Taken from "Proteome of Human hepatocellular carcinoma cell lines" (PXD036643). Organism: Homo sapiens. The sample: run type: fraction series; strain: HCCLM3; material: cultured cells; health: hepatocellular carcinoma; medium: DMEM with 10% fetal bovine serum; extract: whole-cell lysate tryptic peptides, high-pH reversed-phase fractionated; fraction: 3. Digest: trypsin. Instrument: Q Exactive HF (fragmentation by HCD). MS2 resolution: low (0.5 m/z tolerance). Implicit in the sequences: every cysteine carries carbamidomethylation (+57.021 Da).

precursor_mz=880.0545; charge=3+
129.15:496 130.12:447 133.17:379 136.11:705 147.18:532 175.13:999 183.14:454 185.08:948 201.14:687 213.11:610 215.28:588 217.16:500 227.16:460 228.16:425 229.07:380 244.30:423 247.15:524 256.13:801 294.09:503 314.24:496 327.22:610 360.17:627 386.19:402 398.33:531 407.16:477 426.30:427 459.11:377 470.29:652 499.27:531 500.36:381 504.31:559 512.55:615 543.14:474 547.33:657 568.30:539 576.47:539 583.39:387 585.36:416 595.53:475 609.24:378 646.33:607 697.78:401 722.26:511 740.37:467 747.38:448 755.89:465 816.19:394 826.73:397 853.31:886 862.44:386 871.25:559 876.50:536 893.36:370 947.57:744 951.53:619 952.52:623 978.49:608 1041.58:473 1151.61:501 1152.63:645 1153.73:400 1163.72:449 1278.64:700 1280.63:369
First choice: NSHSNSLISECMDSEAETVMQLR
Posterior probability: 0.99
Mods: only the fixed ones
Elemental formula: C104H172N32O42S3
Calculated mass: 2637.1469 Da
Intensity explained: 20%
Backbone bonds with an ion: 12 of 22
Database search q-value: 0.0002
Protein match: Neuron navigator 2 (NAV2, Q8IVL1)
Species: Homo sapiens
Stretches of unproven order: N1-S4, N5-S6, S9-M12, S14-E15, M20-L22
Fragment annotation: 175.13 y1, 314.24 b6++, 426.30 b4, 547.33 y4, 646.33 y5, 740.37 b7, 747.38 y6, 876.50 y7, 893.36 y15++, 947.57 y8, 1163.72 y10, 1278.64 y11